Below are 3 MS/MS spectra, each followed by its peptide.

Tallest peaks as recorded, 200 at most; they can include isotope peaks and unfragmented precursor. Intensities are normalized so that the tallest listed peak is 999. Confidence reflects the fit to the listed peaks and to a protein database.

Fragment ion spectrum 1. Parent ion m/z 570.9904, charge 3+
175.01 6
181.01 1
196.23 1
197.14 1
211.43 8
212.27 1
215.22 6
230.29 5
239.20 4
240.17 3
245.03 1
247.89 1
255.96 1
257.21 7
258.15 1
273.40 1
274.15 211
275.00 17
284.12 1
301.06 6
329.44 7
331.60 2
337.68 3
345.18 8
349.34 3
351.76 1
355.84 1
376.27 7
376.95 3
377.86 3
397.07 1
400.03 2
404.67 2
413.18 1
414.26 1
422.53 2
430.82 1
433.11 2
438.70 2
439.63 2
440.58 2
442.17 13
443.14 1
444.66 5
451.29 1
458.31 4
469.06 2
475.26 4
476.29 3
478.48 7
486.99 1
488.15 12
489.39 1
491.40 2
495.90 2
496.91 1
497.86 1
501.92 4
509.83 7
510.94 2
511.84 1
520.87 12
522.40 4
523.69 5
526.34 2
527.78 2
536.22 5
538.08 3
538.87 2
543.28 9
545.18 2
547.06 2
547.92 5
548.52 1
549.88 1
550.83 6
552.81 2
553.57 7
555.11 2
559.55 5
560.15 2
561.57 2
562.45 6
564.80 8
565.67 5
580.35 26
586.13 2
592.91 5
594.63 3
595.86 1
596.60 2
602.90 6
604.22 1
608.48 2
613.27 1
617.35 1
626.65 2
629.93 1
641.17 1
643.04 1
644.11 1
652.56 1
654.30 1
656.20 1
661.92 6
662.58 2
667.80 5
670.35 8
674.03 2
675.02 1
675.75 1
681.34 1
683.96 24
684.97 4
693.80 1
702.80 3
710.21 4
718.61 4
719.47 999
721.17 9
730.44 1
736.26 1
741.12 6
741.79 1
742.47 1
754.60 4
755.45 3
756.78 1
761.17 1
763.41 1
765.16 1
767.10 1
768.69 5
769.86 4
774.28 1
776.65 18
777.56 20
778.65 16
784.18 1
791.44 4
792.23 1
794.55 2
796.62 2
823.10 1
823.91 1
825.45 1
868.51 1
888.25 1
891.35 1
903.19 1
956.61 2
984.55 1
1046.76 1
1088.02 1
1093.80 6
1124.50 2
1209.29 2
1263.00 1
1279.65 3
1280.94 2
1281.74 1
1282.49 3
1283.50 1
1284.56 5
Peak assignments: 719.47 is b8++, 274.15 is y2+, 580.35 is b6++, 683.96 is y9++
Best candidate: [TMT6plex]-DK[TMT6plex]WSALYDVR
Match confidence: strong
Other candidates: none in contention
Theoretical neutral mass: 1709.9507 Da
Error: -0.7 ppm

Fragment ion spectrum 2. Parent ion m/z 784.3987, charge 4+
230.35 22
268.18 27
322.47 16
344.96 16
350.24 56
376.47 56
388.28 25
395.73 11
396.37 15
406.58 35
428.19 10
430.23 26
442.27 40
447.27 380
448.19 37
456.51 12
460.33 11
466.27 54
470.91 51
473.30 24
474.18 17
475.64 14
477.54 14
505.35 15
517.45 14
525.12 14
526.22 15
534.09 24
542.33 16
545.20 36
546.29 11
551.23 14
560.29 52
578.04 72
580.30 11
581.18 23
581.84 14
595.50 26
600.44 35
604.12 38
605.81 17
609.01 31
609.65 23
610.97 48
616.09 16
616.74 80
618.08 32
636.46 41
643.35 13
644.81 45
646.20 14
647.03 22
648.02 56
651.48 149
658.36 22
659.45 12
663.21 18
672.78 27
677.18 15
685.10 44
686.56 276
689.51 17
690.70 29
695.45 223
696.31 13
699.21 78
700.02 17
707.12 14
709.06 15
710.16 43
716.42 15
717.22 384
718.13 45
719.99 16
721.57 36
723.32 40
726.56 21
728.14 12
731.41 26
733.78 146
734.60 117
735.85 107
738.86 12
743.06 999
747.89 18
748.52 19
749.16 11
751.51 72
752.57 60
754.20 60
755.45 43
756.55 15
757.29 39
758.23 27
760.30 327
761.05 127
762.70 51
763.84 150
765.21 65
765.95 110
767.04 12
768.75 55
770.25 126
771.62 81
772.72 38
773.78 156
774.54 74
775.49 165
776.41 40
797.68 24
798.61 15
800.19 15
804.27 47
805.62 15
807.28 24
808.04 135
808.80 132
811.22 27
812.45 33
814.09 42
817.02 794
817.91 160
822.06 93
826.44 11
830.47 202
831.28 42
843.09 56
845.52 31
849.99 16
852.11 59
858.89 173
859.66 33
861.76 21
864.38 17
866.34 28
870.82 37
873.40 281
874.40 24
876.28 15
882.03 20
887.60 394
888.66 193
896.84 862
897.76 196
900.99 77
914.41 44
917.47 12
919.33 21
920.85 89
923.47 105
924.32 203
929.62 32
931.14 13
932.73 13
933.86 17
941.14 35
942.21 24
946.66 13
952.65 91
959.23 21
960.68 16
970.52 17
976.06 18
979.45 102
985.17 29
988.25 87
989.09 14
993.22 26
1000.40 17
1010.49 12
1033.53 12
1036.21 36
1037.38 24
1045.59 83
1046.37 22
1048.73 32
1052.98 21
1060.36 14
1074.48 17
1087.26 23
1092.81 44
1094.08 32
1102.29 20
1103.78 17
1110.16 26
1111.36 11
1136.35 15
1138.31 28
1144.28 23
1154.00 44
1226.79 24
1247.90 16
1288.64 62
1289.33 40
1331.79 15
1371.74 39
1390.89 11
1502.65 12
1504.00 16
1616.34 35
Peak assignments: 743.06 is b13-H2O++, 817.02 is y12++, 717.22 is b5+, 447.27 is y2+, 760.30 is y11++, 873.40 is y13++, 686.56 is b12-H2O++, 695.45 is b12++, 924.32 is y14++, 830.47 is b6+, 651.48 is y9++, 923.47 is y6-NH3+, 979.45 is y16-NH3++ or y16-H2O++, 988.25 is y16++, 1045.59 is b8+ or y17++, 616.74 is y14+++, 1288.64 is b11+, 560.29 is y3+, 718.13 is b5+ isotope, 831.28 is b6+ isotope, 448.19 is y2+ isotope, 812.45 is b6-H2O+
Best candidate: [TMT6plex]-DGDVTITNDGATILSMM[Oxidation]DVDHQIAK[TMT6plex]
Match confidence: strong
Other candidates: [TMT6plex]-DGDVTITNDGATILSM[Oxidation]MDVDHQIAK[TMT6plex] (very weak)
Theoretical neutral mass: 3133.5677 Da
Error: -0.6 ppm

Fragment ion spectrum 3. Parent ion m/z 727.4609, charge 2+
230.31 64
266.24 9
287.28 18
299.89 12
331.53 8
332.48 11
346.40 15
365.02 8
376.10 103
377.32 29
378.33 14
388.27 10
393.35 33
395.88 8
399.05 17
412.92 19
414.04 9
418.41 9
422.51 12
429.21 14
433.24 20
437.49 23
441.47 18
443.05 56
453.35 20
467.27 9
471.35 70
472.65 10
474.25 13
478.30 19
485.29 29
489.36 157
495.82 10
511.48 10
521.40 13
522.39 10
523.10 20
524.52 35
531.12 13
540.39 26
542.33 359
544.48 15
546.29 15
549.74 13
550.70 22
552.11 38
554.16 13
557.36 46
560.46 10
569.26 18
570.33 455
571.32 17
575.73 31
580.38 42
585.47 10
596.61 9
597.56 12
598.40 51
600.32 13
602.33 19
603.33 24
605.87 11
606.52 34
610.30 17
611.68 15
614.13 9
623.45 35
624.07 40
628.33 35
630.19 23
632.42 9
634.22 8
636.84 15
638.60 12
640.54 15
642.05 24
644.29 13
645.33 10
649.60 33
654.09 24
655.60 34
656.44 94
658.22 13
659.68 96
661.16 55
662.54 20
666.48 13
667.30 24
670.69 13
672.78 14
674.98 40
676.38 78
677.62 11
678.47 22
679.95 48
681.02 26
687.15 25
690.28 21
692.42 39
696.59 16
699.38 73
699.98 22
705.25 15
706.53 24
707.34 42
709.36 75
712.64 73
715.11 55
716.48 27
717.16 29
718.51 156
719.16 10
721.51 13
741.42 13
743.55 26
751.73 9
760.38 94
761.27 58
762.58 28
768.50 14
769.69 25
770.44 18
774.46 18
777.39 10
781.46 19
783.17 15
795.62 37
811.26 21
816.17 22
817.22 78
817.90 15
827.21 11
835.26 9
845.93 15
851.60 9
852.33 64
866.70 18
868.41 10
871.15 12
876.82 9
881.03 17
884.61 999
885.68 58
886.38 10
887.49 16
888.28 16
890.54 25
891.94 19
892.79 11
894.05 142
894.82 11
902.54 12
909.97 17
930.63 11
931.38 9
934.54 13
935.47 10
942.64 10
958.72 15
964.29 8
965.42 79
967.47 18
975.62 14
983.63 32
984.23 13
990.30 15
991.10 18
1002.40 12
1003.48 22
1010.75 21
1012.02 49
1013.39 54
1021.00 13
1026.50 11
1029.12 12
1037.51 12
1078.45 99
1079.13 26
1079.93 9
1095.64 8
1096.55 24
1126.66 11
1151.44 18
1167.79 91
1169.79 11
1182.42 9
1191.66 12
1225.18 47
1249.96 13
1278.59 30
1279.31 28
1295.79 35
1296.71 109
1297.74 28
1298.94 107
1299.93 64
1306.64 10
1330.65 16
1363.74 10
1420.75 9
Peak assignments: 884.61 is y6+, 570.33 is b4+, 542.33 is a4+, 489.36 is y2+, 718.51 is p-H2O++, 376.10 is y1+, 1078.45 is b9+, 659.68 is y4+, 1167.79 is y9+, 965.42 is b8+, 852.33 is b7+, 885.68 is y6+ isotope, 795.62 is b6+, 983.63 is y7+, 667.30 is b5+, 571.32 is b4+ isotope
Best candidate: [TMT6plex]-GPSVPQGLLK[TMT6plex]
Match confidence: very strong
Other candidates: none in contention
Theoretical neutral mass: 1452.9070 Da
Error: +0.2 ppm

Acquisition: Organisms in this study: Homo sapiens and Mus musculus. Sorted reticulocytes lysed in urea, reduced/alkylated, chloroform-methanol precipitated, Trypsin/LysC digested, TMT labeled, pooled, basic pH reversed-phase fractionated (12 fractions), nanoLC on Accucore C18, Orbitrap Lumos/Ascend with FAIMS in SPS-MS3 mode. Sample details: material: sorted blood reticulocytes; method: TMT multiplexed, SPS-MS3 with FAIMS; fraction: BPRP fraction 01. The sample was digested using trypsin. The technique used to fragment the peptides was CID. Fragment masses are of low resolution, good to about 0.5 m/z.